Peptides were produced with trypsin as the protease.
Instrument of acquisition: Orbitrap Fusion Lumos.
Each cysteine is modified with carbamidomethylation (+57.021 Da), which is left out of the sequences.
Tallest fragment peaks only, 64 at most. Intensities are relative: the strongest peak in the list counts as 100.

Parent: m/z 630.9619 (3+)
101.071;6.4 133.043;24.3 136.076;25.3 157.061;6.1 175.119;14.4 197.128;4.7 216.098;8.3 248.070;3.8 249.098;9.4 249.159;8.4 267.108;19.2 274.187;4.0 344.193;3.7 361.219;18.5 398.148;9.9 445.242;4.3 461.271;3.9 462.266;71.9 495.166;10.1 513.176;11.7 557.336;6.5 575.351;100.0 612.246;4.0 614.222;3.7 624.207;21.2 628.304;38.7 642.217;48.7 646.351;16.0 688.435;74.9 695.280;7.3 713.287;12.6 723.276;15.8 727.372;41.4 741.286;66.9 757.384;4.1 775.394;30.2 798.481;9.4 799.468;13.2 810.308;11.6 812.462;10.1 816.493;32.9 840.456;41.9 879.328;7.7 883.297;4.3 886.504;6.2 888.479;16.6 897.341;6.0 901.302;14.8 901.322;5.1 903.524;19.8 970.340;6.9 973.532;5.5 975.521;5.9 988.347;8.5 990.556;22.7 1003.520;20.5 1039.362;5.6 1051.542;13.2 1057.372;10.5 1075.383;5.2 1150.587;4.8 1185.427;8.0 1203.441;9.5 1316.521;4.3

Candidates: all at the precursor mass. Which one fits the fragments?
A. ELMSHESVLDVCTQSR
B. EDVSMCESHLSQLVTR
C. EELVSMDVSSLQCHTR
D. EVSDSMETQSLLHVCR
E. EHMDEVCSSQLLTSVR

It's E: EHMDEVCSSQLLTSVR.

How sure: 0.99
Assigned peaks: 101.071 immonium Q | 133.043 immonium C(cam) | 175.119 y1 | 216.098 int(SQ) | 248.070 int(CS) | 249.098 b2-H2O | 267.108 b2 | 274.187 y2 | 344.193 y3-NH3 | 361.219 y3 | 398.148 b3 | 445.242 y4-NH3 | 462.266 y4 | 495.166 b4-H2O | 513.176 b4 | 557.336 y5-H2O | 575.351 y5 | 614.222 a5 | 624.207 b5-H2O | 642.217 b5 | 688.435 y6 | 713.287 a6 | 723.276 b6-H2O | 741.286 b6 | 798.481 y7-H2O | 799.468 y7-NH3 | 816.493 y7 | 886.504 y8-NH3 | 901.322 b7 | 903.524 y8 | 970.340 b8-H2O | 973.532 y9-NH3 | 988.347 b8 | 990.556 y9 | 1057.372 b9-H2O | 1075.383 b9 | 1150.587 y10 | 1185.427 b10-H2O | 1203.441 b10 | 1316.521 b11